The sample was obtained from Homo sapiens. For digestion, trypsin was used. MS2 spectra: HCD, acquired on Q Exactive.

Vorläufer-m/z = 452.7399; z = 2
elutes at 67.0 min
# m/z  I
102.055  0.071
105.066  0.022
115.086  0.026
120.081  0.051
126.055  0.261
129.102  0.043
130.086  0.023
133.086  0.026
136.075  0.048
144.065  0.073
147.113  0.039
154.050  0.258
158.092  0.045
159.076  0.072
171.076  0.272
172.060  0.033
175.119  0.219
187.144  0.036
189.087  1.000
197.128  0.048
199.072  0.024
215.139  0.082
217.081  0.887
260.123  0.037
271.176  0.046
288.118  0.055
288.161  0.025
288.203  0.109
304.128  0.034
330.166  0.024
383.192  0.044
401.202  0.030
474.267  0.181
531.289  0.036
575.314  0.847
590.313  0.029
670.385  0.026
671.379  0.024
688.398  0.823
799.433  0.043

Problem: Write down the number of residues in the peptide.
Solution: Its length is 7 residues.

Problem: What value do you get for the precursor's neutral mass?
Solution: In daltons, 903.465, from (m/z − 1.00728) × 2.

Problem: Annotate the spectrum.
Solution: 175.119 = y1, 288.203 = y2, 474.267 = y3, 575.314 = y4, 288.161 = y4++, 688.398 = y5, 217.081 = b2, 330.166 = b3, 158.092 = y1-NH3, 271.176 = y2-NH3, 670.385 = y5-H2O, 799.433 = y6-H2O, 199.072 = b2-H2O, 189.087 = a2, 187.144 = IT-CO internal, 197.128 = IT-H2O internal, 215.139 = IT internal, 260.123 = TE(+57.02)-CO internal, 288.118 = TE(+57.02) internal, 383.192 = ITE(+57.02)-H2O internal, 401.202 = ITE(+57.02) internal, 102.055 = imm(E)

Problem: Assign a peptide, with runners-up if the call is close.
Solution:
1) SEITE(+57.02)LR | 0.90

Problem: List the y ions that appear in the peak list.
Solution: y1, y2, y3, y4 and y5.